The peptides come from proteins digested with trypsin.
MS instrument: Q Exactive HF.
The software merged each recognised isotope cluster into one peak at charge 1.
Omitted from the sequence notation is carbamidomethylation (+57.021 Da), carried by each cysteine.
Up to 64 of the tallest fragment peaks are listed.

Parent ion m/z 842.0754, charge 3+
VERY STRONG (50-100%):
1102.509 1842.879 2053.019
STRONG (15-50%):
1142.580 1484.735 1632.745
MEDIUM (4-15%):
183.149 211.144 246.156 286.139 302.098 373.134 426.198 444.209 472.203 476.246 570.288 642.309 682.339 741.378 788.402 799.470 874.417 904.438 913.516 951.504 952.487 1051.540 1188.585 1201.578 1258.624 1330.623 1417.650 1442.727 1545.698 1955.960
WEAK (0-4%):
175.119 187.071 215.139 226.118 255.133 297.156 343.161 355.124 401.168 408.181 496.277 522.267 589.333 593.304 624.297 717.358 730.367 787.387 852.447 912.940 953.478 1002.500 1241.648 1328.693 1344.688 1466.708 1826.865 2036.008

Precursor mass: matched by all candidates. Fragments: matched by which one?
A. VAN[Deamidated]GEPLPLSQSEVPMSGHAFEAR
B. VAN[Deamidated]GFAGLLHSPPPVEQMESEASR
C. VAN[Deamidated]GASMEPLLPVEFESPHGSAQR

Select A (VAN[Deamidated]GEPLPLSQSEVPMSGHAFEAR). Matched b and y fragment ions: 21 for A, 3 for B and 3 for C.

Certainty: fairly confident, 95%
Assigned peaks:
y1: 175.119
y2: 246.156
y4: 522.267
y5: 593.304
y5(2+): 297.156
y6: 730.367
y7: 787.387
y8: 874.417
y10: 1102.509
y11: 1201.578
y12: 1330.623
y13: 1417.650
y14: 1545.698
y15: 1632.745
y17: 1842.879
y18: 1955.960
y19: 2053.019
b3: 286.139
b4: 343.161
b5: 472.203
b7: 682.339
y17-H2O(2+): 912.940
a5: 444.209
int. PL-CO: 183.149
int. AN[Deamidated]: 187.071
int. PL: 211.144
int. N[Deamidated]GE: 302.098
int. AN[Deamidated]GE: 373.134
int. PLSQSE: 642.309